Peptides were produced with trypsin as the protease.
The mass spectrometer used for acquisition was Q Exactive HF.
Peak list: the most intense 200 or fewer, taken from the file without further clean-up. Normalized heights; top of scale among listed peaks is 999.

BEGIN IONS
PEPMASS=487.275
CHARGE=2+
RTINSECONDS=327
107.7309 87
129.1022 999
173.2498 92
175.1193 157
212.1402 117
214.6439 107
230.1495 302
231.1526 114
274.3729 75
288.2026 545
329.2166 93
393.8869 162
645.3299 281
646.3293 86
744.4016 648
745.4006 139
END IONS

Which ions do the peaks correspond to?
- y1 +R, 175.1193
- y2 +L, 288.2026
- y5 +QND, 645.3299
- y6 +V, 744.4016
- b2 +TK, 230.1495
- b3 +V, 329.2166
- b2-H2O, 212.1402
- b2 isotope, 231.1526
- y5 isotope, 646.3293
- y6 isotope, 745.4006

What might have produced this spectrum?
TKVQNDLR - confident

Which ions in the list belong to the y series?
y1, y2, y5 and y6.

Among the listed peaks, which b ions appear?
b2 and b3.

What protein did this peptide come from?
Fatty acid synthase subunit alpha (ASPBRDRAFT_205359, A0A1L9UUG5), residues 538 to 545.